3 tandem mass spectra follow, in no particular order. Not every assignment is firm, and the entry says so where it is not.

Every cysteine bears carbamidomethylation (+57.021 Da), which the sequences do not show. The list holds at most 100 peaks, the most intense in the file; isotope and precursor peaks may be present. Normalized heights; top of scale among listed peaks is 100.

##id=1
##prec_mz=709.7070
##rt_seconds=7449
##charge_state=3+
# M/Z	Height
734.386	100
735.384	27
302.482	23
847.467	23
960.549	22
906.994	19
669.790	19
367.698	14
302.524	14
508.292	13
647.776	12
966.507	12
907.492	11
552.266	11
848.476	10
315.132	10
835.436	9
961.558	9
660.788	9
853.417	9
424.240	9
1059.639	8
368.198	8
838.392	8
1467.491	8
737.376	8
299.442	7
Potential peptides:
- GEQPPDLETTVILPESVFR (90%)
Interpreted peaks: {"315.132": "b3", "367.698": "y6 2+", "368.198": "y6 2+ isotope", "424.240": "y7 2+", "508.292": "y4", "552.266": "int PPDLE", "734.386": "y6", "735.384": "y6 isotope", "847.467": "y7", "848.476": "y7 isotope", "906.994": "y16 2+", "907.492": "y16 2+ isotope", "960.549": "y8", "961.558": "y8 isotope", "1059.639": "y9"}

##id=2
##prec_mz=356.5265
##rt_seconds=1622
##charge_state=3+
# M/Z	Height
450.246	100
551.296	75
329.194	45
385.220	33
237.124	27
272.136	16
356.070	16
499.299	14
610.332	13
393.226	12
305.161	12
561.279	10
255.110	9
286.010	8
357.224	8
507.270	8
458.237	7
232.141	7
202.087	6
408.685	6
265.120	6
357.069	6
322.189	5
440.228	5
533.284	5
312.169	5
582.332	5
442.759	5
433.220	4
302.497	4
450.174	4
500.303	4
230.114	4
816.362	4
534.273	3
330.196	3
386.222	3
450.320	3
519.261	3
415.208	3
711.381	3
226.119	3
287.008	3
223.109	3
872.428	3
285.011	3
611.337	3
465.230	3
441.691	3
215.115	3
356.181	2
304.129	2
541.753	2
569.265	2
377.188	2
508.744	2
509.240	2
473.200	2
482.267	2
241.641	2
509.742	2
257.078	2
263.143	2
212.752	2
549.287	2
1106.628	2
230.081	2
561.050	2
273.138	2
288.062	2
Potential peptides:
- DRLPQEPGR (99%)
Interpreted peaks: {"215.115": "y2-NH3", "232.141": "y2", "241.641": "b4 2+", "255.110": "b2-NH3", "272.136": "b2", "273.138": "b2 isotope", "312.169": "y3-NH3", "329.194": "y3", "330.196": "y3 isotope", "385.220": "b3", "386.222": "b3 isotope", "440.228": "y4-H2O", "458.237": "y4", "509.240": "int PQEPG", "569.265": "y5-NH3", "610.332": "b5", "611.337": "b5 isotope"}

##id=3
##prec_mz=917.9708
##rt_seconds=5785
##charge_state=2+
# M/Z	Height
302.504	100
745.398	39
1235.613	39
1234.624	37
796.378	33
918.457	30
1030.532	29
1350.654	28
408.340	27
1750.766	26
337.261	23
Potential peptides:
- IATSLDGFDVASVQQQR (60%)
- none of these (40%)
Interpreted peaks: {"745.398": "y6", "1030.532": "y9", "1234.624": "y11"}

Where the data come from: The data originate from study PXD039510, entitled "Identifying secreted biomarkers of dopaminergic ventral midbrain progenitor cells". This one is from Homo sapiens. Proteolysis: trypsin. The fragments were produced by HCD.